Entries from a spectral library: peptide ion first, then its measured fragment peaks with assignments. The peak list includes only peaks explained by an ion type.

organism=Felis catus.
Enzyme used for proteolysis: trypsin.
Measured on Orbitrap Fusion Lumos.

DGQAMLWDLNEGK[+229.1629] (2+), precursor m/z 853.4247
101.070 (int. 34) = imm Q
159.091 (int. 60) = imm W
230.169 (int. 91) = whole tag
283.104 (int. 25) = b3-H2O
301.114 (int. 68) = b3
372.151 (int. 64) = b4
376.275 (int. 100) = y1
433.296 (int. 87) = y2
503.192 (int. 27) = b5
546.239 (int. 22) = MLWD internal
676.380 (int. 40) = y4
789.465 (int. 36) = y5
904.490 (int. 51) = y6
1090.572 (int. 65) = y7
Posterior probability: 98%